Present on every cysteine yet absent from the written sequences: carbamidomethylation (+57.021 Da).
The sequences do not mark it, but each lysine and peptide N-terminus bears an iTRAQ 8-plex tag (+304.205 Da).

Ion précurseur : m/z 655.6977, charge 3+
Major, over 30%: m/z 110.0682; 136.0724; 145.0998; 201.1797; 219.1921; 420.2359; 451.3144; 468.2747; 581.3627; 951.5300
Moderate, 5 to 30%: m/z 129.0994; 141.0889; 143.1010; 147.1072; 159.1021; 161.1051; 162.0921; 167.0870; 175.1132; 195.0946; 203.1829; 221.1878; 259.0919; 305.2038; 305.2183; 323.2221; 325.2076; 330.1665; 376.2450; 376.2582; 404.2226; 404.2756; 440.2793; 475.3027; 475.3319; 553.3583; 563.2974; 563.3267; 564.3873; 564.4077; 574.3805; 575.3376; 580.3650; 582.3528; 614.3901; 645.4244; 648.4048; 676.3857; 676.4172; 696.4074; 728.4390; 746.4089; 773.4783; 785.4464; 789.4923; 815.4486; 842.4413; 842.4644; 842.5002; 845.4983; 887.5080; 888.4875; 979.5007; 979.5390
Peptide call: YIFGGHVAAYMK
Estimated confidence: very high
Mods: only the fixed ones
Precursor mass error: -4.6 ppm
Bonds covered: 9 of 11
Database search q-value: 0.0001
Observed mass: 1964.071 Da
Residues whose order the peaks leave open: A8-Y10
Fragment ions: {"a(1)": 440.2793, "y(1)": 451.3144, "b(1)": 468.2747, "a(2)": 553.3583, "b(2)": 581.3627, "y(2)": 582.3528, "b(3)": 728.4390, "b(4)": 785.4464, "b(5)": 842.4644, "y(5)": 887.5080, "a(6)": 951.5300, "b(6)": 979.5390}

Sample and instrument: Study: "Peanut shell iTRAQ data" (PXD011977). Sample source (organism): Arachis hypogaea. Conditions of this sample: run type: fraction series; material: shell; extract: high-pH reversed-phase peptide fraction; itraq channels: mixed treatment conditions. Protease for the digest: trypsin. These spectra were measured on TripleTOF 5600.